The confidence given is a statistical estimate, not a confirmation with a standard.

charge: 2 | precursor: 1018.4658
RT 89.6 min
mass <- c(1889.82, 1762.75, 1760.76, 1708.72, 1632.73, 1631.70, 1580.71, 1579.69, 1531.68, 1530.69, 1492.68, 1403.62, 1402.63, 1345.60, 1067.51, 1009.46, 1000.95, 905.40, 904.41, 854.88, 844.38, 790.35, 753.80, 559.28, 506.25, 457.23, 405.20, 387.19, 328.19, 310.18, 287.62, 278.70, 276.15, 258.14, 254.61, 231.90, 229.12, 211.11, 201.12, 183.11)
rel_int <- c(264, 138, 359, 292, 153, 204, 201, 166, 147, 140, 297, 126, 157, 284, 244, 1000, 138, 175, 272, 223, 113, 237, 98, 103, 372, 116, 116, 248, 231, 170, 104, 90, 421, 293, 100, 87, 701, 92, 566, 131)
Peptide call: EVVESFYDRYNQTEEK [0.99]
Modifications: none
Elemental formula: C89H130N22O33
Precursor error: -0.0 ppm
Explained intensity: 79%
Residues whose order the peaks leave open: E1-V2, Y7-D8, R9-N11
Peak labels: precursor-H2O²⁺ at 1009.46, b2 at 229.12, a2 at 201.12, y2 at 276.15, y4 at 506.25, b14 at 1760.76, y11 at 1492.68, y2-H2O at 258.14, y13 at 1708.72, y10 at 1345.60, y14²⁺ at 904.41, b15 at 1889.82, y3-H2O at 387.19, y8 at 1067.51, y12²⁺ at 790.35, b3 at 328.19, y13²⁺ at 854.88, b3-H2O at 310.18, y12 at 1579.69, b11 at 1402.63, b12 isotope at 1531.68, b12 at 1530.69, b4 at 457.23, y3 at 405.20, b2-H2O at 211.11

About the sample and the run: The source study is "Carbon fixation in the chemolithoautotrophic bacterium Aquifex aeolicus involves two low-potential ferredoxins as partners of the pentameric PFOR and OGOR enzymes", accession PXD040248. Origin (species): Aquifex aeolicus. Experimental condition: strain: VF5; material: cells; medium: SME mineral medium with H2/CO2 and thiosulfate; time: late exponential phase; extract: soluble fraction. Digestion was done with trypsin. Run on Q Exactive, fragmented with HCD.